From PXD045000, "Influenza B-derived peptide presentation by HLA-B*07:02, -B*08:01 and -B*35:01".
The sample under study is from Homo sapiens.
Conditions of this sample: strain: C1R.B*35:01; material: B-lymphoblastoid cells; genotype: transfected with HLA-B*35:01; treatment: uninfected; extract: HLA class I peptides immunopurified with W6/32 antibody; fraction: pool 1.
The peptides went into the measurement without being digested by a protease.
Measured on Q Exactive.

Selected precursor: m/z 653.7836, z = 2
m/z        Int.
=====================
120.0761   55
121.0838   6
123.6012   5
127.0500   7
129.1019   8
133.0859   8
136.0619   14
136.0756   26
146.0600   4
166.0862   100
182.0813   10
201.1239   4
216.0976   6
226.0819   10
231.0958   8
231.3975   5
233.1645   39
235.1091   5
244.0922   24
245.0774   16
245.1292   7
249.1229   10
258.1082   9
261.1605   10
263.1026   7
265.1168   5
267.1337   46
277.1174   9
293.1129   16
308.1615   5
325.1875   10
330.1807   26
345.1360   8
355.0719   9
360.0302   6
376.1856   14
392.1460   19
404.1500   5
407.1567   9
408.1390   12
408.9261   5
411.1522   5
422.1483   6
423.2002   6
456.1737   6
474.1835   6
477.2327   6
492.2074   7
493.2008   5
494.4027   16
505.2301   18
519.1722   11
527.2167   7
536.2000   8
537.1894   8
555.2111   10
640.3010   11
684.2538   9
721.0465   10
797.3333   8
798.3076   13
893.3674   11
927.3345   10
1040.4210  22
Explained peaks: y1 (166.0862), y2 (267.1337), a2 (233.1645), Imm-Y (136.0756), b8 (1040.4210), internal FDE (392.1460), b4 (505.2301), b3 (376.1856), internal DEY (408.1390), b7-H2O (893.3674), internal FDEY (555.2111), b2 (261.1605), y2-H2O (249.1229), internal YEN (407.1567), internal EYEN (536.2000), b6 (797.3333), y4-H2O (492.2074), a4 (477.2327), internal ENET (474.1835)
ID: IFDEYENETF
Assignment confidence: 99%
Theoretical neutral mass: 1305.5401 Da
Mass error: +9.6 ppm
Share of listed intensity explained: 46%
Cleavages seen: 6 of 9
Source protein: MOB-like protein phocein (MOB4, Q9Y3A3)
Residues: 177-186
Taxon: Homo sapiens
Observed mass: 1305.553 Da
Order not shown by the fragments: I1-F2, Y5-E6, N7-E8